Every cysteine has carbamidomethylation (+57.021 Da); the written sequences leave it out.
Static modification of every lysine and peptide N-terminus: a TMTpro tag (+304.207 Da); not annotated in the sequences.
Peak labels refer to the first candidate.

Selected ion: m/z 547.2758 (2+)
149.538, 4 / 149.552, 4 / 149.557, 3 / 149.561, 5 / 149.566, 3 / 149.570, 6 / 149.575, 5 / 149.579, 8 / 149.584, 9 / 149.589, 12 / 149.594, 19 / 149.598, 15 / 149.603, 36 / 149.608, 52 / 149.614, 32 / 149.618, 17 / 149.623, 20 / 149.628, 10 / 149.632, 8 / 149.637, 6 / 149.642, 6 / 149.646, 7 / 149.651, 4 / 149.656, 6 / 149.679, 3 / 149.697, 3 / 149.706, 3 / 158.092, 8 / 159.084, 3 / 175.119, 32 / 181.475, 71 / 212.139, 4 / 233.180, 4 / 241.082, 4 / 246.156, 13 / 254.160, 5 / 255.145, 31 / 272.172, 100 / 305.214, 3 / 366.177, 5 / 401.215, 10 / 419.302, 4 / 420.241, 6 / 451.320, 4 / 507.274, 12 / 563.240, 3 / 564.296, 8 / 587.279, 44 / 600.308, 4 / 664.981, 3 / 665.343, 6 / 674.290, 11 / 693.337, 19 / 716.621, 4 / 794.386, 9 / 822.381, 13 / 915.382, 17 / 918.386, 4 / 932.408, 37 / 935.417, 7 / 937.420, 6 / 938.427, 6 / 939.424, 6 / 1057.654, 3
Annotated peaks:
- y1, 175.119
- y2, 272.172
- y3, 401.215
- y5, 587.279
- b1, 420.241
- b2, 507.274
- b4, 693.337
- b5, 822.381
- y1-NH3, 158.092
- y2-H2O, 254.160
- y2-NH3, 255.145
- a4, 665.343
- a5, 794.386
- whole tag, 305.214
Leading candidate: DSEGEPR
Est. probability: 0.70
Runners-up: something else, probability 0.30

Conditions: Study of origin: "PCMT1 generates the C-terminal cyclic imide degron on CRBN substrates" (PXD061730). The study covers Homo sapiens and Mus musculus. Conditions of this sample: run type: fraction series; material: hippocampus; tmt channels: wild type and Crbn knockout mice (4 each); fraction: 4. enzyme=trypsin. The instrument was Orbitrap Eclipse, and the fragmentation method was HCD.